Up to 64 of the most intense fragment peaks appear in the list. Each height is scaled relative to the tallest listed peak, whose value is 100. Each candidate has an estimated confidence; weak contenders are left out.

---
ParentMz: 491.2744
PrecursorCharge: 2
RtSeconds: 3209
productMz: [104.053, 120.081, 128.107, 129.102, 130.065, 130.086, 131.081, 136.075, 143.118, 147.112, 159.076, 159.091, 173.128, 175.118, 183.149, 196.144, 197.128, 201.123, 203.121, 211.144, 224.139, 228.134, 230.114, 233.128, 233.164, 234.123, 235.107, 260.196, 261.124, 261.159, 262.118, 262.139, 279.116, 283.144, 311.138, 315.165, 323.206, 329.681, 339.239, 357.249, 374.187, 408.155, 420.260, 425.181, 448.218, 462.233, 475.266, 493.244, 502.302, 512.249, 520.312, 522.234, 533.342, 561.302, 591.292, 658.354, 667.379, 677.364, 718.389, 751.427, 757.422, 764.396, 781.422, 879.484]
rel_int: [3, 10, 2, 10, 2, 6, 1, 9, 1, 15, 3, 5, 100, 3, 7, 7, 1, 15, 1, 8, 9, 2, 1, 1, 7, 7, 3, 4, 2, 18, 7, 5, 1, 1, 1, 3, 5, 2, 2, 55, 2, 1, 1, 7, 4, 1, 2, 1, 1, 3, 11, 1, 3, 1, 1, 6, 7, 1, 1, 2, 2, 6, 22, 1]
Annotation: 120.081 Imm-F, 129.102 y1-H2O+, 130.086 y1-NH3+, 136.075 Imm-Y, 147.112 y1+, 173.128 a2+, 183.149 int. PL-CO, 201.123 b2+, 211.144 int. PL, 228.134 int. LN, 233.128 int. YP-CO, 234.123 int. NF-CO, 260.196 y2+, 261.124 int. YP, 262.118 int. NF, 283.144 int. FY-CO, 311.138 int. FY, 315.165 b3+, 339.239 y3-H2O+, 357.249 y3+, 425.181 int. NFY, 462.233 b4+, 502.302 y4-H2O+, 520.312 y4+, 522.234 int. NFYP, 667.379 y5+, 764.396 y6-NH3+, 781.422 y6+
Possible sequences:
  SLNFYPLK (confidence 99%)
PTMs: none
Monoisotopic mass: 980.5331 Da
Precursor error: +1.1 ppm
Intensity explained: 74%
Bonds covered: 6 of 7
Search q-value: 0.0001
Source protein: Talin-2-like (LOC116304195, A0A6P8IU60)
Location: 68-75
Neutral mass: 980.534 Da
Residues the ladder does not order: S1-L2

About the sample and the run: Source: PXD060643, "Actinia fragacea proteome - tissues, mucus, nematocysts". The sample was sourced from Actinia fragacea. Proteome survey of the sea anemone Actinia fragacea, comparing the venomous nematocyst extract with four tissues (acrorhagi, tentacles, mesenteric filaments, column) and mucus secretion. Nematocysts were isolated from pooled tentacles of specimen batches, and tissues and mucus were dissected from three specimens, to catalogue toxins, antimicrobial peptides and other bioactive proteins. Conditions of this sample: material: nematocysts; extract: SDT buffer protein extract, trypsin digest. Protease used: trypsin. Acquired on Q Exactive HF.